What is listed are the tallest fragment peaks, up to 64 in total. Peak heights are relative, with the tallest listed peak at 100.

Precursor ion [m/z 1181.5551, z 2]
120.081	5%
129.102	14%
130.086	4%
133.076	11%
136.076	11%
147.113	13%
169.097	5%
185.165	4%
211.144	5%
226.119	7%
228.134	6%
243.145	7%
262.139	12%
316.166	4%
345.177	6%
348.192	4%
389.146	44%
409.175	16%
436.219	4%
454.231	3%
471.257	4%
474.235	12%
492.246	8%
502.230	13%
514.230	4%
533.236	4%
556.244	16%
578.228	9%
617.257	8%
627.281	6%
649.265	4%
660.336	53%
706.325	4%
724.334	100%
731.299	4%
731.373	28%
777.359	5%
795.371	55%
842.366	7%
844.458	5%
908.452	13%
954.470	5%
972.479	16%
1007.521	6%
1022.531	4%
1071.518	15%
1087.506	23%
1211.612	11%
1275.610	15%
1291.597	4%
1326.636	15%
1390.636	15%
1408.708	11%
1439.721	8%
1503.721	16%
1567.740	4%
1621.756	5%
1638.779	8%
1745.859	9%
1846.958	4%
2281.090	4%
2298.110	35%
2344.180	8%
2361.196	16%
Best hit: [Gln->pyro-Glu]-QYNLDNKLDGFYIAPAFM[Oxidation]DK 99%
Molecular formula: C109H156N24O33S; Precursor mass error: -1.3 ppm; Bonds covered: 16 of 19; Residues the ladder does not order: Q1-N3, G10-F11
Fragment assignments: imm. F at 120.081 | y1-H2O at 129.102 | y1-NH3 at 130.086 | imm. Y at 136.076 | y1 at 147.113 | internal AP at 169.097 | internal NL at 228.134 | internal NK at 243.145 | y2 at 262.139 | internal PAF at 316.166 | y3-CH4SO at 345.177 | internal YIA at 348.192 | b3 at 389.146 | y3 at 409.175 | internal LDNK at 471.257 | a4 at 474.235 | y4-CH4SO at 492.246 | b4 at 502.230 | y4 at 556.244 | internal PAFM[Oxidation]D at 578.228 | b5 at 617.257 | y5 at 627.281 | y6-CH4SO at 660.336 | y6-H2O at 706.325 | y6 at 724.334 | b6 at 731.299 | y7-CH4SO at 731.373 | y7-H2O at 777.359 | y7 at 795.371 | b7-NH3 at 842.366 | y8-CH4SO at 844.458 | y8 at 908.452 | b8-H2O at 954.470 | b8 at 972.479 | y9-CH4SO at 1007.521 | y9 at 1071.518 | b9 at 1087.506 | y11-CH4SO at 1211.612 | y11 at 1275.610 | b11 at 1291.597 | y12-CH4SO at 1326.636 | y12 at 1390.636 | y13-CH4SO at 1439.721 | y13 at 1503.721 | b13 at 1567.740 | b14-NH3 at 1621.756 | b14 at 1638.779 | y15 at 1745.859

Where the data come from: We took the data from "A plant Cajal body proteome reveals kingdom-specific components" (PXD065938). The origin of the sample is Nicotiana benthamiana. Experimental condition: material: leaf; extract: streptavidin-enriched biotinylated proteins; treatment: biotin labelling; method: Q Exactive HF, top7; pooled peak list. Digestion: trypsin. Fragment m/z values are singly charged equivalents where a charge could be assigned, and as recorded otherwise.